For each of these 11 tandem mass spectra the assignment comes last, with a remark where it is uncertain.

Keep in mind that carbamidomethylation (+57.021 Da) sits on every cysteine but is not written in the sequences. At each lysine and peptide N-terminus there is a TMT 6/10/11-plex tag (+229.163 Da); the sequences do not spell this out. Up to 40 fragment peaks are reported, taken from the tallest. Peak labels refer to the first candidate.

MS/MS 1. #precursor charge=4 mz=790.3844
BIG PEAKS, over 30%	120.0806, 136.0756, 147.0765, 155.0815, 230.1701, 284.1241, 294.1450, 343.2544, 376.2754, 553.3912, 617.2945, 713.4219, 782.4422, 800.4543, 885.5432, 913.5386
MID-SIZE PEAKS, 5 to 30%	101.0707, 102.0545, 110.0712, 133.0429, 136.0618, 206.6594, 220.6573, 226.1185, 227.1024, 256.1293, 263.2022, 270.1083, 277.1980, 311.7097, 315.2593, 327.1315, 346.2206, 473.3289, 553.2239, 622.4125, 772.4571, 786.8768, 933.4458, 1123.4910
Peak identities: y1 (147.0765); y2 (294.1450); y5 (617.2945); b1 (343.2544); b3 (553.3912); b4 (713.4219); b5 (800.4543); b6 (913.5386); b5-H2O (782.4422); a1 (315.2593); a5 (772.4571); a6 (885.5432); internal-PG (155.0815); internal-PQ (226.1185); internal-EP (227.1024); internal-PGE (284.1241); immonium Q (101.0707); immonium E (102.0545); immonium F (120.0806); immonium C(cam) (133.0429); cleaved tag (230.1701)
Rank 1: LPLCSLPGEPGNGPQTELQRS[+79.9663]PPEFQ with an M+1 precursor
Assignment confidence: 60%
Also possible: LPLCSLPGEPGN[+0.9840]GPQT[+79.9663]ELQRSPPEFQ [25%]; none of these [15%]

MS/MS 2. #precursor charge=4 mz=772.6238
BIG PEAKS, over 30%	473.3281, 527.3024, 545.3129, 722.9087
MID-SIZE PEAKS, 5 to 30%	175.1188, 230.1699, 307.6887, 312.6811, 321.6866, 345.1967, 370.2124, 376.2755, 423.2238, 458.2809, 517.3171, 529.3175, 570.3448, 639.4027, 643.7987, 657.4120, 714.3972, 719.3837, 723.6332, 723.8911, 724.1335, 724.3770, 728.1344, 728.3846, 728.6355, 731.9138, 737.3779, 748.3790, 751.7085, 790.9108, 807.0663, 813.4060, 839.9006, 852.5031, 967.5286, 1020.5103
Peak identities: y1 (376.2755); y2 (473.3281); y4 (737.3779); b1 (345.1967); b2 (458.2809); b3 (545.3129); b6 (852.5031); b7 (967.5286); y4-H3PO4 (639.4027); y12-H3PO4(2+) (839.9006); b3-H2O (527.3024); a3 (517.3171); internal-PPLN[+0.9840] (423.2238); cleaved tag (230.1699)
Rank 1: DLSPPLN[+0.9840]GSTVSCSPDRRT[+79.9663]PS[+79.9663]PK
Assignment confidence: 80%
Also possible: none of these [20%]

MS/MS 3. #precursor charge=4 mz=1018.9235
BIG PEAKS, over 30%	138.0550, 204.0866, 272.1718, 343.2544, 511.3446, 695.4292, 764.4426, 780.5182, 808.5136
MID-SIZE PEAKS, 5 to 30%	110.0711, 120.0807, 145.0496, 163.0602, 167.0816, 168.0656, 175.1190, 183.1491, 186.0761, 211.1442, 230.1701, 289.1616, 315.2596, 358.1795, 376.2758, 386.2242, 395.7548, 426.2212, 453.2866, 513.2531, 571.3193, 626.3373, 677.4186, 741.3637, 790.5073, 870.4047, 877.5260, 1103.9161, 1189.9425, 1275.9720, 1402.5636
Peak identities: y1 (175.1190); y2 (289.1616); y3 (426.2212); y4 (513.2531); y5 (626.3373); y6 (741.3637); y7 (870.4047); y11 (1402.5636); b1 (343.2544); b3 (511.3446); b5 (695.4292); b6 (808.5136); y18-H3PO4(2+) (1103.9161); y20-H3PO4(2+) (1189.9425); b5-H2O (677.4186); b6-H2O (790.5073); a1 (315.2596); a6 (780.5182); internal-LP-CO (183.1491); internal-LP (211.1442); internal-PLM[+15.9949] (358.1795); immonium H (110.0711); cleaved tag (230.1701)
Rank 1: LPAPSLPLM[+15.9949]MEGNGN[+0.9840]GHEHCS[+79.9663]DCENEEDISHNR
Assignment confidence: 70%
Also possible: LPAPSLPLM[+15.9949]MEGN[+0.9840]GNGHEHCS[+79.9663]DCENEEDISHNR [15%]; none of these [15%]

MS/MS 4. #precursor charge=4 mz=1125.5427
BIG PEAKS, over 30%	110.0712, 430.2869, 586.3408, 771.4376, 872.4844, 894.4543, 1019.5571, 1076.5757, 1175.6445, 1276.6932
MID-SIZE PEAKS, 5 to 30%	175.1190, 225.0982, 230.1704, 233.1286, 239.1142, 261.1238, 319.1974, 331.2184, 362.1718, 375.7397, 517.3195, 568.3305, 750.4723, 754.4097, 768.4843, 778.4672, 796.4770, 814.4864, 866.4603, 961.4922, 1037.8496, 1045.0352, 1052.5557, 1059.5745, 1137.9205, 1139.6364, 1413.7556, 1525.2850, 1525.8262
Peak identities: y1 (175.1190); y7 (771.4376); y8 (872.4844); y9 (1019.5571); y10 (1076.5757); y11 (1175.6445); y12 (1276.6932); y13 (1413.7556); y20(2+) (1045.0352); b1 (331.2184); b2 (430.2869); b3 (517.3195); b6 (894.4543); y7-NH3 (754.4097); b4-H3PO4 (586.3408); b6-H3PO4 (796.4770); a6 (866.4603); internal-SH (225.0982); internal-PY-CO (233.1286); internal-HT (239.1142); internal-PY (261.1238); internal-PYT (362.1718); immonium H (110.0712); cleaved tag (230.1704)
Rank 1: TVSS[+79.9663]PIPYTPS[+79.9663]PSS[+79.9663]SRPISPGLSYASHTVGFTPPTSLTR
Assignment confidence: 40%
Also possible: TVSS[+79.9663]PIPYTPS[+79.9663]PS[+79.9663]SSRPISPGLSYASHTVGFTPPTSLTR [40%]; TVSS[+79.9663]PIPYTPSPS[+79.9663]S[+79.9663]SRPISPGLSYASHTVGFTPPTSLTR [10%]
Same sequence; the site is what is uncertain.

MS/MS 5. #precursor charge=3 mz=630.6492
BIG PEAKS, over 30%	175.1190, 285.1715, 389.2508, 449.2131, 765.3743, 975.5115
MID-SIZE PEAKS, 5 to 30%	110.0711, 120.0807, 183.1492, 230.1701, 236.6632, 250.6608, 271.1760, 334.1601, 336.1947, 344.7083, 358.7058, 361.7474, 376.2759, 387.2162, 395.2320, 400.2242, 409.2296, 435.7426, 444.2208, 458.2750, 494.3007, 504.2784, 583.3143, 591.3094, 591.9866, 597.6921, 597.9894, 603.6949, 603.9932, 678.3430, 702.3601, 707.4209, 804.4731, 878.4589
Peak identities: none
Rank 1: no reliable match

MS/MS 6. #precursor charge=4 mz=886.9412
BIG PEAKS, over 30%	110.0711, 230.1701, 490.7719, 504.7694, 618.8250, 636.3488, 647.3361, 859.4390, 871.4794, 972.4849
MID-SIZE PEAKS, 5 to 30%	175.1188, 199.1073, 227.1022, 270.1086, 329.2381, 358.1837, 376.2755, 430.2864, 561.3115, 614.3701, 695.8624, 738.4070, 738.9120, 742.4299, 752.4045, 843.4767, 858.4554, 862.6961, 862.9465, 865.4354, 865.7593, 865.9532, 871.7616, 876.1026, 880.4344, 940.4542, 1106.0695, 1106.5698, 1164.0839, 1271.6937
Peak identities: y1 (175.1188); b1 (329.2381); b2 (430.2864); b4 (614.3701); b5 (742.4299); b6 (871.4794); b7(2+) (504.7694); b8(2+) (561.3115); b9(2+) (618.8250); b10(2+) (647.3361); b11(2+) (695.8624); b12(2+) (752.4045); y3-H2O (358.1837); y9-H2O (1271.6937); y9-H2O(2+) (636.3488); y13-H3PO4(2+) (859.4390); y15-H3PO4(2+) (972.4849); y18-H3PO4(2+) (1106.0695); a6 (843.4767); internal-TP (199.1073); internal-PE (227.1022); internal-DGP (270.1086); immonium H (110.0711); cleaved tag (230.1701); y18-H3PO4(2+) M+1 (1106.5698)
Rank 1: VTPSQEHLDGPLPEPFS[+79.9663]N[+0.9840]GEIQKENSR
Assignment confidence: 80%
Also possible: none of these [20%]

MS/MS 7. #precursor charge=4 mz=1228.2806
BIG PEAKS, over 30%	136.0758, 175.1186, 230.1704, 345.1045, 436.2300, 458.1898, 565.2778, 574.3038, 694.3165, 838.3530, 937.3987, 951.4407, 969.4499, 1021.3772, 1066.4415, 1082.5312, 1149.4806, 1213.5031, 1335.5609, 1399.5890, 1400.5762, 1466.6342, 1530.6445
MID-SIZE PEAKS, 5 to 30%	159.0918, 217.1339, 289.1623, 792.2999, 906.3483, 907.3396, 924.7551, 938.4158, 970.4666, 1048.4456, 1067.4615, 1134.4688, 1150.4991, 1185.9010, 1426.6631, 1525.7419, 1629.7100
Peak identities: y1 (175.1186); y2 (289.1623); y3 (436.2300); y4 (565.2778); y5 (694.3165); y7 (937.3987); y8 (1066.4415); b7 (969.4499); b8 (1082.5312); y8-H2O (1048.4456); y9-CH4SO (1149.4806); y10-CH4SO (1335.5609); b4-H3PO4 (574.3038); b6-H2O (838.3530); b7-H2O (951.4407); internal-NDD (345.1045); internal-INDD (458.1898); immonium Y (136.0758); immonium W (159.0918); cleaved tag (230.1704)
Rank 1: SSTS[+79.9663]PSIINDDVIINGHSHEEDNPFAEYMWM[+15.9949]ENEEEFNR with an M+2 precursor
Assignment confidence: 50%
Also possible: SST[+79.9663]SPSIINDDVIINGHSHEEDNPFAEYMWM[+15.9949]ENEEEFNR with an M+2 precursor [15%]; SS[+79.9663]TSPSIINDDVIINGHSHEEDNPFAEYMWM[+15.9949]ENEEEFNR with an M+2 precursor [15%]; S[+79.9663]STSPSIINDDVIINGHSHEEDNPFAEYM[+15.9949]WMENEEEFNR with an M+2 precursor [5%]; none of these [15%]
Same sequence; the site is what is uncertain.

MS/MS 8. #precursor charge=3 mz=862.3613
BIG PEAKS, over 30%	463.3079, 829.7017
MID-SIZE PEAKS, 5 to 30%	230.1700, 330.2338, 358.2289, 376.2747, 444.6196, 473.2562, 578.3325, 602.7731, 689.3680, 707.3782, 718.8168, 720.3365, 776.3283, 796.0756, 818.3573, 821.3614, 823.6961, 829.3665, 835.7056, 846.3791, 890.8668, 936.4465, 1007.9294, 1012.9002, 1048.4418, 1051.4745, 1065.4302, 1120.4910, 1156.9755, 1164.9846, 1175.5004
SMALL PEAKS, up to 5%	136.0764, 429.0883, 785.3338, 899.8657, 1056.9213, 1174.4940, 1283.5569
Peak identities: y1 (376.2747); y2 (463.3079); y3 (578.3325); y4 (707.3782); y6 (936.4465); y7 (1051.4745); y16(2+) (1056.9213); b1 (358.2289); b2 (473.2562); y4-H2O (689.3680); y8-H2O (1120.4910); y9-H2O (1283.5569); y10-H2O(2+) (720.3365); y12-H2O(2+) (821.3614); y16-H3PO4(2+) (1007.9294); y17-H3PO4(2+) (1065.4302); b11-H3PO4(2+) (718.8168); b12-H3PO4(2+) (776.3283); b14-H3PO4(2+) (890.8668); b16-H3PO4(2+) (1012.9002); a1 (330.2338); precursor-H3PO4(3+) (829.7017); immonium Y (136.0764); cleaved tag (230.1700)
Rank 1: QN[+0.9840]GS[+79.9663]NDSDRYSDNDEDSK
Assignment confidence: 90%
Also possible: none

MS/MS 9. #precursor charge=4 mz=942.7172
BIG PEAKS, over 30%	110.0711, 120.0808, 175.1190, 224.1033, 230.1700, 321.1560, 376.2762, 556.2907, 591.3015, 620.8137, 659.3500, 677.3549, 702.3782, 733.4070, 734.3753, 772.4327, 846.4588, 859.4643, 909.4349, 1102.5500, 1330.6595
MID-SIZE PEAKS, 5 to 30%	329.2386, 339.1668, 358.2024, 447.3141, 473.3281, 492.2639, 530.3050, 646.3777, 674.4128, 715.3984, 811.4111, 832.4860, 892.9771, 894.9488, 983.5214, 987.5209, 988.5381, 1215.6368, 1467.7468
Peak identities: y1 (175.1190); y4 (530.3050); y5 (659.3500); y6 (772.4327); y7 (859.4643); y8 (987.5209); y9 (1102.5500); y10 (1215.6368); y11 (1330.6595); b1 (329.2386); b3 (591.3015); b6 (846.4588); b7 (983.5214); b7(2+) (492.2639); b8(2+) (556.2907); b9(2+) (620.8137); b10(2+) (677.3549); b11 (1467.7468); b11(2+) (734.3753); b13(2+) (811.4111); internal-PGSP (339.1668); immonium H (110.0711); cleaved tag (230.1700)
Rank 1: VM[+15.9949]N[+0.9840]GVVHQELNPGPS[+79.9663]PGSPTLDIDQSIEQLNR
Assignment confidence: 90%
Also possible: none

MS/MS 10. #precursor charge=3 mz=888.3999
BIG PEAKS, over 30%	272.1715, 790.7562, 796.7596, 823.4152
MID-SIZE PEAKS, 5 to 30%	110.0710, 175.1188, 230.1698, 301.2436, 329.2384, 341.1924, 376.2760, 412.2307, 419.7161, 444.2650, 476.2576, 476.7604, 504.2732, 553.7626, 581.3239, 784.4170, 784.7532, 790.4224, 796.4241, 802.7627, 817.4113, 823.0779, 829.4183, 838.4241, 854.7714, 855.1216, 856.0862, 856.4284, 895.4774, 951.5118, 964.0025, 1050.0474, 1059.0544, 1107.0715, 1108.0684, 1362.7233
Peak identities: y1 (175.1188); y2 (272.1715); b1 (329.2384); b2 (444.2650); b3 (581.3239); b6 (838.4241); b6(2+) (419.7161); b7 (951.5118); b7(2+) (476.2576); y3-H3PO4 (341.1924); y4-H3PO4 (412.2307); b11-H3PO4 (1362.7233); b15-H3PO4(2+) (895.4774); a1 (301.2436); immonium H (110.0710); cleaved tag (230.1698); b7(2+) M+1 (476.7604)
Rank 1: VDHGAEIITQS[+79.9663]PSRSS[+79.9663]VAS[+79.9663]PR
Assignment confidence: 20%
Also possible: VDHGAEIITQS[+79.9663]PS[+79.9663]RSSVAS[+79.9663]PR [20%]; VDHGAEIITQS[+79.9663]PSRS[+79.9663]SVAS[+79.9663]PR [20%]; VDHGAEIITQSPSRS[+79.9663]S[+79.9663]VAS[+79.9663]PR [10%]; none of these [30%]
Same sequence; the site is what is uncertain.

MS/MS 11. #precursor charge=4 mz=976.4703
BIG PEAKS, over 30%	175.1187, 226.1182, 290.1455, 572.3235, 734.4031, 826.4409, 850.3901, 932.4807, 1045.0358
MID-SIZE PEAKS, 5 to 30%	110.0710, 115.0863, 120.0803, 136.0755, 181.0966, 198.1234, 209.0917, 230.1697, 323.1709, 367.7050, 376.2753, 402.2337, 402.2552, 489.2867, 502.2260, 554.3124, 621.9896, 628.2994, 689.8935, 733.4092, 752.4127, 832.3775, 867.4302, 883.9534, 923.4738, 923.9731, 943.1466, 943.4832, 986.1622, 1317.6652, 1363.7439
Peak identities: y1 (175.1187); y2 (290.1455); y4 (502.2260); y12(2+) (689.8935); y13(2+) (733.4092); y15(2+) (826.4409); y16(2+) (883.9534); y17(2+) (932.4807); y17(3+) (621.9896); y19(2+) (1045.0358); b2 (402.2552); b3 (489.2867); y17-H2O(2+) (923.4738); y17-NH3(2+) (923.9731); b4-H3PO4 (572.3235); b6-H3PO4 (850.3901); internal-PQ-CO (198.1234); internal-PQ (226.1182); internal-PPQ (323.1709); cleaved tag (230.1697)
Rank 1: TAST[+79.9663]PT[+79.9663]PPQTGGSLEPQPN[+0.9840]GESPQVAVIIRPDDR
Assignment confidence: 90%
Also possible: none

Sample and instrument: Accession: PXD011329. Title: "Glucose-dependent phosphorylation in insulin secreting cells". The specimen is from Rattus norvegicus. RIPA lysis, TCEP reduction, iodoacetamide alkylation, methanol/chloroform precipitation, trypsin/LysC digestion, TMT10plex labelling and pooling, TiO2 phosphopeptide enrichment; nano RP-LC MS/MS on an LTQ Orbitrap Elite with C18 PepMap columns. Digestion protease: trypsin. Mass spectrometer used: LTQ Orbitrap Elite.